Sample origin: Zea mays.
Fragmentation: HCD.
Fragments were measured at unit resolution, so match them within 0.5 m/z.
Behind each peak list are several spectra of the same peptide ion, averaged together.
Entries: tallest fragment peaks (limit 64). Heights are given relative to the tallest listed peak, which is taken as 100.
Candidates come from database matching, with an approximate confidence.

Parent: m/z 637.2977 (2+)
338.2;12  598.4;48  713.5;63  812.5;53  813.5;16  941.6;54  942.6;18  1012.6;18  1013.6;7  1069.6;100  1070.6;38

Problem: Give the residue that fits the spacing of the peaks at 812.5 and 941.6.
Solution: Measured gap 129.1 versus residue mass 129.0: a match to glutamate (E).

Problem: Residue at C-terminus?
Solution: Arginine (R)

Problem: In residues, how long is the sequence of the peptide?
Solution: The peptide is 11 residues long.

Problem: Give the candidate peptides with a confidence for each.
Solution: GM[+15.9949]GAEVDLFYR, 99%

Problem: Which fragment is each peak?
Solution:
- 338.2: y2
- 598.4: y4
- 713.5: y5
- 812.5: y6
- 941.6: y7
- 1012.6: y8
- 1069.6: y9
- 813.5: y6 isotope
- 942.6: y7 isotope
- 1013.6: y8 isotope
- 1070.6: y9 isotope

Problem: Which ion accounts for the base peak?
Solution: The peak at m/z 1069.6 comes from y9, that is, the last 9 residues (GAEVDLFYR), charge 1+.